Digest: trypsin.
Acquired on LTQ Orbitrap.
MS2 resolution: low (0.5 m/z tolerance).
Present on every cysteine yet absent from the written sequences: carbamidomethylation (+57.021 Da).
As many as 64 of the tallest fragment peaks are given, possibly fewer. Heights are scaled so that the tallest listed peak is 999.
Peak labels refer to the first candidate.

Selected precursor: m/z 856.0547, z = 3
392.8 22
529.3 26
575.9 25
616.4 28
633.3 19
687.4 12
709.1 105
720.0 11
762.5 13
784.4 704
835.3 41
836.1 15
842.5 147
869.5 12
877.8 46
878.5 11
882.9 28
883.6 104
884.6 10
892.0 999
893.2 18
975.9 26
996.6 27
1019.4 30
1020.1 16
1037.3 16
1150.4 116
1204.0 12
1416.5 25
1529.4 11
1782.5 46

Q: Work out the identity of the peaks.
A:
529.3: y_4+
616.4: y_5+
687.4: y_6+
784.4: y_7+
392.8: y_7++
883.6: y_8+
996.6: y_9+
1416.5: y_12+
709.1: y_12++
1037.3: b_8+
1150.4: b_9+
575.9: b_9++
842.5: b_13++
892.0: b_14++
882.9: b_14-H2O++
884.6: y_8+ isotope

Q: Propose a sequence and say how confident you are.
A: CRNPAYCDIPCYLVPASPCPR
Conf.: secure